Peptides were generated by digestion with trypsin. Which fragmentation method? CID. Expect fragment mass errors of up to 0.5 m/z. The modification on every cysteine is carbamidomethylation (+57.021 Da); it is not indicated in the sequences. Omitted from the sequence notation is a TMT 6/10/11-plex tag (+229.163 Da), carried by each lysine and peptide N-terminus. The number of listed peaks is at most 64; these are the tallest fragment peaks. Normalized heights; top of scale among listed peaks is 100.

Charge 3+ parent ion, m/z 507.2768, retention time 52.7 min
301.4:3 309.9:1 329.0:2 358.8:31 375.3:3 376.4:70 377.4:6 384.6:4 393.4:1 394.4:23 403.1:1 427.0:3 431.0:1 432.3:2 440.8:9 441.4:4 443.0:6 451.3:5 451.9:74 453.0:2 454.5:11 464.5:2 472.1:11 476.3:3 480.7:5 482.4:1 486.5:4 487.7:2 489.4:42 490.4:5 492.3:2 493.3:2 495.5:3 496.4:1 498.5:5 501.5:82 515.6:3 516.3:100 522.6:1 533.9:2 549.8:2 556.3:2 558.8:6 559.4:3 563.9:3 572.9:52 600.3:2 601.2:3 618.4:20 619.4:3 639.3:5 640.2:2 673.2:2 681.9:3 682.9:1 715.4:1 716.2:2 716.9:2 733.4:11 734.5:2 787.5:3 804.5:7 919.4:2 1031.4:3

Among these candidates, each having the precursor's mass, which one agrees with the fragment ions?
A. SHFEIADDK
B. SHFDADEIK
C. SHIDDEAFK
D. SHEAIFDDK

Pick B, SHFDADEIK. Matched ions (b and y): 8 for A, 20 for B, 5 for C and 7 for D.

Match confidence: confident, 99%
Peak annotations: y1 (376.4), y2 (489.4), y3 (618.4), y4 (733.4), y5 (804.5), y7^2 (533.9), b4^2 (358.8), b5^2 (394.4), b6^2 (451.9), b7 (1031.4), b7^2 (516.3), b8^2 (572.9), prec-18^3 (501.5), y1+i (377.4), y2+i (490.4), y3+i (619.4), y4+i (734.5)